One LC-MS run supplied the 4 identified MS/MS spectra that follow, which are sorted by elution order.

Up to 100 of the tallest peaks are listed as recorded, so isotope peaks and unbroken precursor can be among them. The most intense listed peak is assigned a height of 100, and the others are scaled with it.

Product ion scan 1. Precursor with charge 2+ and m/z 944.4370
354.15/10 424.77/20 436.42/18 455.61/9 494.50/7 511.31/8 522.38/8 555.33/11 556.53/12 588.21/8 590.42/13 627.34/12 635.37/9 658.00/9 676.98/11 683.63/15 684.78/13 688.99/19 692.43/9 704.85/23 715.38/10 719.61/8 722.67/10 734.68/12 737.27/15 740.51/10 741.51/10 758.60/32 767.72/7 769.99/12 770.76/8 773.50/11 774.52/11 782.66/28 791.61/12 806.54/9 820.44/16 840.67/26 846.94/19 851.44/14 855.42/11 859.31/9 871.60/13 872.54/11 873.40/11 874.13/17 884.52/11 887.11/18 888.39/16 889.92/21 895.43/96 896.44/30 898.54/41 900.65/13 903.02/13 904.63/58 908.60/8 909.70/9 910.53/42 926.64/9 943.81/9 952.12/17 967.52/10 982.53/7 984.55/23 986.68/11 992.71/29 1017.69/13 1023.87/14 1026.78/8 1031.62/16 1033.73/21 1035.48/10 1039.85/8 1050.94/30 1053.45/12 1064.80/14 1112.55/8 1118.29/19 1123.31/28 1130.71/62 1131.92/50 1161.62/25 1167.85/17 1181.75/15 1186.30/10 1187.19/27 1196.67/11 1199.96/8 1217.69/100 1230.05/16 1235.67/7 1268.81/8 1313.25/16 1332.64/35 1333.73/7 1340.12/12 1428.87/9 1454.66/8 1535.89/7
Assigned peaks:
* 692.43 = y6
* 904.63 = y8 +PD
* 1033.73 = y9 +E
* 1130.71 = y10 +P
* 1217.69 = y11 +S
* 1332.64 = y12 +D
* 556.53 = b5
* 758.60 = b7 +DS
* 855.42 = b8 +P
* 984.55 = b9 +E
* 1196.67 = b11 +PD
* 740.51 = b7-H2O
* 1333.73 = y12 iso1
Peptide: EALEIDSPEPDDGM[Oxidation]VVR
Confidence: probable, 90%

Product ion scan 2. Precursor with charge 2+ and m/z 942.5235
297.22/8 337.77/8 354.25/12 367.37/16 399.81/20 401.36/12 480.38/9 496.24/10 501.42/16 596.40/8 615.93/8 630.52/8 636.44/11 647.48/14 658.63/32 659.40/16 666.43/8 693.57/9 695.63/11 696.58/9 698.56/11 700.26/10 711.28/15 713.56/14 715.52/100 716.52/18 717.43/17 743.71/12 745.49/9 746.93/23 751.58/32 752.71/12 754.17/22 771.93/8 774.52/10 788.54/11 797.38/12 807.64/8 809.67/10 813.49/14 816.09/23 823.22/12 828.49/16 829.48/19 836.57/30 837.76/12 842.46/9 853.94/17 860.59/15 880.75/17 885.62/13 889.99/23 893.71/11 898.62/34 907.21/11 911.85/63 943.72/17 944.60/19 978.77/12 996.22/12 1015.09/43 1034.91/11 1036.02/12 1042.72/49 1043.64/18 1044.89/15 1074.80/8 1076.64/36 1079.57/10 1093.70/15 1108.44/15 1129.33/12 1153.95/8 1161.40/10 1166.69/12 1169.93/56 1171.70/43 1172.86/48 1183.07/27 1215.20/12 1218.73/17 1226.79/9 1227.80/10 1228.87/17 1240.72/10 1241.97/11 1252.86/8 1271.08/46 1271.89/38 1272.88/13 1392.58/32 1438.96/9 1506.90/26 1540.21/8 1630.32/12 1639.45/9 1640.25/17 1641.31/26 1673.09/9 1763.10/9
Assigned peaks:
* 658.63 = y6
* 715.52 = y7 +G
* 828.49 = y8 +L
* 1042.72 = y10 +LT
* 1171.70 = y11 +E
* 1271.08 = y12 +V
* 700.26 = y13++ +K
* 713.56 = b7
* 842.46 = b8 +E
* 1169.93 = b11 +LTL
* 1226.79 = b12 +G
* 698.56 = y7-NH3
* 1252.86 = y12-H2O
* 1438.96 = y14-NH3
* 596.40 = b6-H2O
* 695.63 = b7-H2O
* 401.36 = a4
* 716.52 = y7 iso1
* 1043.64 = y10 iso1
* 1271.89 = y12 iso1
Peptide: VLSEGKVELTLGPTVDAR
Confidence: probable, 90%

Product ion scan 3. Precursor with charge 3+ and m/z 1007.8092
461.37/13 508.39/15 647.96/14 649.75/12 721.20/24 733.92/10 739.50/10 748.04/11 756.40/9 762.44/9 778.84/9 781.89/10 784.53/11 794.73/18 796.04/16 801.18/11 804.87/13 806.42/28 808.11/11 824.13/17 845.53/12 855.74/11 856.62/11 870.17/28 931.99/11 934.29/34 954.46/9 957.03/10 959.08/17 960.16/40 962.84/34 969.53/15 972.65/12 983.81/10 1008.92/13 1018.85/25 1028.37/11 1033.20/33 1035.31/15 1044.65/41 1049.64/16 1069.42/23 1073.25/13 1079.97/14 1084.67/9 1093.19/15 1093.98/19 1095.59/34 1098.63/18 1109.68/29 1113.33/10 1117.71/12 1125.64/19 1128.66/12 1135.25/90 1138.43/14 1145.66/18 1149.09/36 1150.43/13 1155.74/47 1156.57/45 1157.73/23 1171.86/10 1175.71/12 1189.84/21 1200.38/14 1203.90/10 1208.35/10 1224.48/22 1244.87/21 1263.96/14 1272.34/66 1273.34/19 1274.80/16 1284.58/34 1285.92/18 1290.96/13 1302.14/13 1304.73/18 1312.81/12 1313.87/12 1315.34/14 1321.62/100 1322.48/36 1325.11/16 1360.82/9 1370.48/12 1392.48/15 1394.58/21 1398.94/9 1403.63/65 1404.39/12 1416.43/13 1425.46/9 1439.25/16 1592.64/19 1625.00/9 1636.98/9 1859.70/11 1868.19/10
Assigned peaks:
* 969.53 = y8
* 1098.63 = y9 +E
* 1155.74 = y10 +G
* 1284.58 = y11 +E
* 778.84 = y14++ +SAL
* 1125.64 = b10
* 1224.48 = b11 +V
* 733.92 = b13++ +EL
* 1625.00 = b15 +SA
* 934.29 = b17++ +LE
* 962.84 = b18++ +G
Peptide: IANAYPQHETVELSALEGENMDEVYAK
Confidence: probable, 90%

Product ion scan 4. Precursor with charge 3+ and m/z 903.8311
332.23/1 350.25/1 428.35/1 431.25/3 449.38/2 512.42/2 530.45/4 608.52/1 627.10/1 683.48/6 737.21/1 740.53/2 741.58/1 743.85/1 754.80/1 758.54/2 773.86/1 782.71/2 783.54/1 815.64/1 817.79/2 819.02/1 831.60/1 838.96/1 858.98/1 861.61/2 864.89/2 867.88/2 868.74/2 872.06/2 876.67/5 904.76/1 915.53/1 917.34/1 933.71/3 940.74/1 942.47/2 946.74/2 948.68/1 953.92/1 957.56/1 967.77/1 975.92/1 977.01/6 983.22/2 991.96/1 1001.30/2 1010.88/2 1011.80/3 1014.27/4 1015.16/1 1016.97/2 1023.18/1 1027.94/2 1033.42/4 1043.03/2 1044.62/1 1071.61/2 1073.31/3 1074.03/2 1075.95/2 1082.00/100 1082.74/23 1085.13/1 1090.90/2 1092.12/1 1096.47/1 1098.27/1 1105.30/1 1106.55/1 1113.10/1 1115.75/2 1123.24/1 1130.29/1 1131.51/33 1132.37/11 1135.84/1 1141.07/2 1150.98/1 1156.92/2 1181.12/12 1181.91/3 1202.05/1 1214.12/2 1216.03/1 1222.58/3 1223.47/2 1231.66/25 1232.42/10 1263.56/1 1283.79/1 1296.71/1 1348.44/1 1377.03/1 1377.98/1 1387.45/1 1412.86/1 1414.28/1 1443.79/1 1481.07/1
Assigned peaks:
* 683.48 = y6
* 1011.80 = y9 +NDV
* 876.67 = y16++
* 977.01 = y18++ +SL
* 1033.42 = y19++ +L
* 1082.00 = y20++ +P
* 1131.51 = y21++ +V
* 1181.12 = y22++ +V
* 1231.66 = y23++ +T
* 1014.27 = b19++
* 431.25 = b4-H2O
Peptide: TM[Oxidation]TVVPLSLFAASHVKNDVPLAVQR
Confidence: probable, 90%

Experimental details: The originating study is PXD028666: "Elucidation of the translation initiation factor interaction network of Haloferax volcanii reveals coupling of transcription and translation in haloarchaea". The sample comes from Haloferax volcanii. Conditions of this sample: material: cytoplasmic extract, nickel affinity eluate; extract: His6-tag co-affinity isolation, tryptic digest. The digest was prepared with trypsin. Fragmentation was carried out by CID, with LTQ Orbitrap Velos as the instrument. Fragment tolerance: 0.5 m/z.